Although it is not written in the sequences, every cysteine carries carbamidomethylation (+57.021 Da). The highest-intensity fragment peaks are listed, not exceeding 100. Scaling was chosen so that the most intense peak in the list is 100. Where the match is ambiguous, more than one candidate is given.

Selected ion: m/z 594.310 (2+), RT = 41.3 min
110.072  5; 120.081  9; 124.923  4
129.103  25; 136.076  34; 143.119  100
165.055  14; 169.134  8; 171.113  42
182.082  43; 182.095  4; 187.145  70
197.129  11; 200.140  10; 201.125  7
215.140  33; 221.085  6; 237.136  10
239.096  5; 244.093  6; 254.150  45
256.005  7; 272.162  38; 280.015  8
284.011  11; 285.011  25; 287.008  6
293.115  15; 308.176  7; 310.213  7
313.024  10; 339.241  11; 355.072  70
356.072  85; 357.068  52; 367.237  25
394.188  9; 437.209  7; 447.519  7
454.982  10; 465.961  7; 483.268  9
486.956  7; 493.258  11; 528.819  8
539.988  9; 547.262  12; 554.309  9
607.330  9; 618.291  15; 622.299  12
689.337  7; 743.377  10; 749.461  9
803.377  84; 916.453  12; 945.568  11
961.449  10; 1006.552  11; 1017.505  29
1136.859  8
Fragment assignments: Imm-H (110.07), Imm-Y (136.08), a2 (143.12), b2 (171.11), y1 (182.08), internal IT-CO (187.15), internal IT-H2O (197.13), internal IT (215.14), internal HV (237.14), b3-H2O (254.15), b3 (272.16), y2-H2O (293.12), internal AHV (308.18), b4-H2O (367.24), internal NAAH (394.19), y4 (547.26), y5 (618.29), y6 (689.34), y7 (803.38), y8 (916.45), b10 (1006.55), y9 (1017.51)
Shortlist:
- GITINAAHVEY, 0.99
Elemental formula: C53H82N14O17
Backbone bonds with an ion: 7 of 10
Protein: Elongation factor Tu, mitochondrial (TUFM, P49411)
Residues whose order the peaks leave open: G1-I2, H8-E10

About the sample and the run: Sampled organism(s): Homo sapiens. Acquired with HCD fragmentation.